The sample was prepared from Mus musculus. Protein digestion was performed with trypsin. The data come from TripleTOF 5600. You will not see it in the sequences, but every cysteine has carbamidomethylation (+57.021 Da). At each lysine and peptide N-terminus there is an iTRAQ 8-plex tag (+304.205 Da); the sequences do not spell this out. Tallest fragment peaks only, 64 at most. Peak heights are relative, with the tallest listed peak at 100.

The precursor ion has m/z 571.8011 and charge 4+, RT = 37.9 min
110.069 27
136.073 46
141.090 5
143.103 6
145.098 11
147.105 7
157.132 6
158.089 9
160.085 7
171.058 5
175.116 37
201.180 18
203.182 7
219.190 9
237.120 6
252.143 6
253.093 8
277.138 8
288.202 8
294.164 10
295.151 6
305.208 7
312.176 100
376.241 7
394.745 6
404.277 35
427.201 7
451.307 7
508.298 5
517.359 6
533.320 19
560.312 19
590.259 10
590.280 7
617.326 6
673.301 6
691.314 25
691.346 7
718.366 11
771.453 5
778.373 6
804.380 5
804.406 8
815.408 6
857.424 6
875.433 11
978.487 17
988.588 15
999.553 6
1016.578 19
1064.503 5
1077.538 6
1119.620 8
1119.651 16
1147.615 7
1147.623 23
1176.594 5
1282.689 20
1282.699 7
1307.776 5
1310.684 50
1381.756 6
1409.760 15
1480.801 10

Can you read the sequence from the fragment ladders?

Precursor (4+) at m/z 571.8011: neutral mass 2283.175 Da.

y series from the C-terminal end, starting value H2O + H+ (19.018):
y1 175.116: +156.098 = R
y2 312.176: +137.060 = H
y3 427.201: +115.025 = D
y4 590.259: +163.058 = Y
y5 691.314: +101.055 = T
y6 804.406: +113.092 = L/I
y7 875.433: +71.027 = A
End of the y ladder to MH+: 1408.75 = an unread stretch

Series: b; read from: N-terminus; start: a proton (1.007):
b1 404.277: +403.270 = V with the terminal +304.21
b2 533.320: +129.043 = E
b? 1016.578: +483.258 = an unread stretch
b? 1147.623: +131.045 = M
b? 1310.684: +163.061 = Y
b? 1409.760: +99.076 = V
b? 1480.801: +71.041 = A

Putting the steps together: VE(483.258 Da)MYVALTYDHR. This is not a full sequence. L stands for leucine or isoleucine, which have the same mass.

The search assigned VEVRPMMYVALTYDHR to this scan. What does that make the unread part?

483.258 = VRPM (calculated 483.263)
Its calculated mass is 2283.181 Da, and the precursor gives 2283.175.

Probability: 99%
Ions assigned:
* 110.069 = imm H
* 136.073 = imm Y
* 158.089 = y1-NH3
* 175.116 = y1
* 253.093 = int DH
* 294.164 = y2-H2O
* 295.151 = y2-NH3
* 312.176 = y2
* 394.745 = b4++
* 404.277 = b1
* 427.201 = y3
* 533.320 = b2
* 590.259 = y4
* 673.301 = y5-H2O
* 691.314 = y5
* 771.453 = b4-NH3
* 804.406 = y6
* 857.424 = y7-H2O
* 875.433 = y7
* 978.487 = b14-NH3++
* 988.588 = a6
* 999.553 = b6-NH3
* 1016.578 = b6
* 1119.620 = a7
* 1147.623 = b7
* 1282.689 = a8
* 1310.684 = b8
* 1381.756 = a9
* 1409.760 = b9
* 1480.801 = b10